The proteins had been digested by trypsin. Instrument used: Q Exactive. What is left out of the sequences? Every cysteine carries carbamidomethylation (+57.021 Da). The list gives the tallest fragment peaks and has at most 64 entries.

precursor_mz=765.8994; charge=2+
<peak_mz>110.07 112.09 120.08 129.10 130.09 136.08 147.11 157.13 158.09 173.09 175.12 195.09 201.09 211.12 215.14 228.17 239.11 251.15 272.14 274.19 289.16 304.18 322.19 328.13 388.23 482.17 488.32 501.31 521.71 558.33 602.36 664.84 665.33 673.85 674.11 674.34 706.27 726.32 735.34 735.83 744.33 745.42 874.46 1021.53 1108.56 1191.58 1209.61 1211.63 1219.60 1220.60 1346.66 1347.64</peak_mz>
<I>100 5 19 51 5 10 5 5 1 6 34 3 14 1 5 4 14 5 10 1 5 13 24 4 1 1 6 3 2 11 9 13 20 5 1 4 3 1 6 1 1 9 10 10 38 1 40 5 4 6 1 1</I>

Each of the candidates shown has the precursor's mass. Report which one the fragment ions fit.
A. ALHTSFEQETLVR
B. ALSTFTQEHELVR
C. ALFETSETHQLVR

ALHTSFEQETLVR, candidate A. Counting the matched b and y ions gives 10 for A, 4 for B and 4 for C.

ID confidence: 0.99
Assignments:
- Imm-H, 110.07
- y10, 1209.61
- y9, 1108.56
- y1, 175.12
- b3, 322.19
- y11-H2O++ isotope, 665.33
- Imm-F, 120.08
- HT internal, 239.11
- y11-H2O++, 664.84
- b3-H2O, 304.18
- y8, 1021.53
- y7, 874.46
- y6, 745.42
- y4, 488.32
- a2, 157.13
- TL internal, 215.14
- Imm-R-NH3, 112.09
- LH internal, 251.15
- y1-NH3, 158.09
- HT-CO internal, 211.12
- y11, 1346.66
- y2, 274.19